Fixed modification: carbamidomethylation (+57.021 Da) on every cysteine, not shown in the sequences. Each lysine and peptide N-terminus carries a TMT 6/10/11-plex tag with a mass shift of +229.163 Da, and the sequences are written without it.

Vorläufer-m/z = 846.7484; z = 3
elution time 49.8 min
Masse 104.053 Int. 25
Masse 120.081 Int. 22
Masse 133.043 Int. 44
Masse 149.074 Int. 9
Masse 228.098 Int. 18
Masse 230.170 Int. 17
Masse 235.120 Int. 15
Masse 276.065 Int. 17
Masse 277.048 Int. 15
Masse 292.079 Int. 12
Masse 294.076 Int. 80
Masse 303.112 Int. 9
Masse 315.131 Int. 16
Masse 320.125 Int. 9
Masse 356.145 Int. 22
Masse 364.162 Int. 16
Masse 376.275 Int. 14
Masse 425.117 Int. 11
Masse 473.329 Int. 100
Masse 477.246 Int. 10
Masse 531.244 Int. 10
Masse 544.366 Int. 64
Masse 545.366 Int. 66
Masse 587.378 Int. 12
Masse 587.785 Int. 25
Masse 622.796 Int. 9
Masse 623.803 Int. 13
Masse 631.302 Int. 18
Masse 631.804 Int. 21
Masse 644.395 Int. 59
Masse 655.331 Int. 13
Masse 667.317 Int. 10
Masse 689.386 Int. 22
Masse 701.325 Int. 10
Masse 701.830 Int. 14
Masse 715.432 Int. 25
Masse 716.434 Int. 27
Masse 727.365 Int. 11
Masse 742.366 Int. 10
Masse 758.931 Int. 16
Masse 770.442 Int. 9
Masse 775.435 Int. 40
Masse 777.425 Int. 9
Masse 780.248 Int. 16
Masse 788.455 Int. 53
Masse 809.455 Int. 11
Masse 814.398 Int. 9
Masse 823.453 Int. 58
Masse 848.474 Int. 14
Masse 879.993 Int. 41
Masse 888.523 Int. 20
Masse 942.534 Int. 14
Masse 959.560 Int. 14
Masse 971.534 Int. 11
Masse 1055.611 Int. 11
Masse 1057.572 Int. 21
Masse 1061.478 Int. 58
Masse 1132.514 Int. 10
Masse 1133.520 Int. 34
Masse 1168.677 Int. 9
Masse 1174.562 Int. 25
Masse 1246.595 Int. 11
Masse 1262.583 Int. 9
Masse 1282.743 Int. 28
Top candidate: LQMSVPGILNPHEIPEEMCD 99%
Modifications: only the fixed ones
Molecular formula: C106[13C]4H177N26[15N]O35S3
Error: +2.6 ppm
Intensity explained: 35%
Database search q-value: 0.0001
Observed mass: 2537.223 Da
Order taken from the database: L1-S4, P6-G7, L9-N10, P11-H12, P15-E17, C19-D20
Annotation: 294.076 (y2), 425.117 (y3), 689.386 (b4), 788.455 (b5), 942.534 (b7), 1055.611 (b8), 1282.743 (b10), 758.931 (b12 2+), 823.453 (b13 2+), 879.993 (b14 2+), 1057.572 (b17 2+), 276.065 (y2-H2O), 770.442 (b5-H2O), 356.145 (internal PEE), 364.162 (internal PHE), 477.246 (internal PHEI), 104.053 (imm. M), 133.043 (imm. C(cam)), 230.170 (tag ion)

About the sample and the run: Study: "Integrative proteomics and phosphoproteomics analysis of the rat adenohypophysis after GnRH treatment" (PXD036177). The sample was taken from Rattus norvegicus. Sample conditions: material: adenohypophysis; multiplexed conditions: negative control and GnRH (gonadorelin) treated. Proteins were cut into peptides with trypsin. Run on Q Exactive HF, fragmented with HCD.